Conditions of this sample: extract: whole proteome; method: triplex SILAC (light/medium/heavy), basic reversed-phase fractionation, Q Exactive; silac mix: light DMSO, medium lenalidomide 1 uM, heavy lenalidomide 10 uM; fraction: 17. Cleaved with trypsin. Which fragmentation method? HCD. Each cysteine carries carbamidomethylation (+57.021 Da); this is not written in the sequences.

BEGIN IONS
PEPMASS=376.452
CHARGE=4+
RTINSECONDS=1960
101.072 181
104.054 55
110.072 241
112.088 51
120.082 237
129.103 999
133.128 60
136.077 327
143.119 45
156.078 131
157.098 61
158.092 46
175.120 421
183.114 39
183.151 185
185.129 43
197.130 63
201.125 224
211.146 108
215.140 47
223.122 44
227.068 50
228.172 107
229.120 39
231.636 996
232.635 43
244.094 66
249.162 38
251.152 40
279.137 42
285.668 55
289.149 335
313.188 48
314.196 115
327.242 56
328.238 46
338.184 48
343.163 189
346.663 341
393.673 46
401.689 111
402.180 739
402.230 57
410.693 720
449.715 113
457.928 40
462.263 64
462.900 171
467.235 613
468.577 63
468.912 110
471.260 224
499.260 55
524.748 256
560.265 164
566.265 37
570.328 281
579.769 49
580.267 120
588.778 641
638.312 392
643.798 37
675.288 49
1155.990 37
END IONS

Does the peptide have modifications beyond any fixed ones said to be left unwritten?
Nope.

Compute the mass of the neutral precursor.
1501.779 Da, i.e. (m/z − 1.00728) × 4.

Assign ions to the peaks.
175.120 (y1 +R), 462.263 (y3 +MR), 231.636 (y3++), 289.149 (y4++ +D), 346.663 (y5++ +D), 410.693 (y6++ +Q), 467.235 (y7++ +L), 524.748 (y8++ +D), 560.265 (y9++ +A), 588.778 (y10++ +G), 638.312 (y11++ +V), 468.577 (y12+++ +K), 228.172 (b2 +VK), 327.242 (b3 +V), 570.328 (b6 +GAD), 285.668 (b6++), 158.092 (y1-NH3), 314.196 (y2-NH3), 223.122 (y3-NH3++), 675.288 (y5-NH3), 401.689 (y6-H2O++), 402.180 (y6-NH3++), 579.769 (y10-H2O++), 580.267 (y10-NH3++), 211.146 (b2-NH3), 129.103 (internal VG-CO), 157.098 (internal VG), 201.125 (internal DL-CO), 229.120 (internal DL), 244.094 (internal QD), 343.163 (internal VGAD), 101.072 (imm Q), 104.054 (imm M), 112.088 (imm R-NH3)

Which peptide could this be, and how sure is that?
VKVGADLQDDMRR (0.99)

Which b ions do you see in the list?
b2, b3 and b6.

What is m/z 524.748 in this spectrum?
Peak at m/z 524.748, assigned y8++: the last 8 residues (DLQDDMRR), charge 2+.

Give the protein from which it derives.
Mitochondrial enolase superfamily member 1 (ENOSF1, Q7L5Y1), residues 221 to 233.